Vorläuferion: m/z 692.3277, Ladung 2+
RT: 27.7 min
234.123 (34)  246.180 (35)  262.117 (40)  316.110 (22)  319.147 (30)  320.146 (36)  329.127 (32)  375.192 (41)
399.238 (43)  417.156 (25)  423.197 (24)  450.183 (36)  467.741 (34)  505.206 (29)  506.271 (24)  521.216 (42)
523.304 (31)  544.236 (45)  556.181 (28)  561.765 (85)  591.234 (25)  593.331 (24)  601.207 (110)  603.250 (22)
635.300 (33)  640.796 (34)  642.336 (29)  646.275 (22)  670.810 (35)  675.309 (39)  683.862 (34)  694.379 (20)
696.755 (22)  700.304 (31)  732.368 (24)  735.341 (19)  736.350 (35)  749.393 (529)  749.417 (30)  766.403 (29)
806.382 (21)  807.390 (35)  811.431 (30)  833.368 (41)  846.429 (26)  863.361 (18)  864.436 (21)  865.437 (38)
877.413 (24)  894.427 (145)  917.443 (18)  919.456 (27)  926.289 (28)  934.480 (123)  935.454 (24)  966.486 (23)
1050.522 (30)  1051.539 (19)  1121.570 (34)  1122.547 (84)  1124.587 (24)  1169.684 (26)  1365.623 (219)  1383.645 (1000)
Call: NFGMANPEGYRK
Estimated confidence: 99%
Elemental formula: C60H90N18O18S; Calculated mass: 1382.6401 Da; Mass error: +0.5 ppm; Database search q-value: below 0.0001; Protein: Acetyl-coenzyme A carboxylase carboxyl transferase subunit alpha (accA, A5FNY7); Species: Flavobacterium johnsoniae; Stretches of unproven order: G3-M4, P7-E8, G9-K12
Peak labels: a2 = 234.123, b2 = 262.117, b4 = 450.183, y8^2+ = 467.741, y4-NH3 = 506.271, b5 = 521.216, y4 = 523.304, y10^2+ = 561.765, y11^2+ = 635.300, y6-NH3 = 732.368, y6 = 749.393, y8-NH3 = 917.443, y8 = 934.480, y10 = 1122.547, precursor = 1383.645

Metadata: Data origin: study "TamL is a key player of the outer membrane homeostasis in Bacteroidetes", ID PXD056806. Species sampled: Flavobacterium johnsoniae. Conditions of this sample: medium: CYE medium. Proteins were digested with trypsin. Tandem mass spectra were obtained on timsTOF Pro.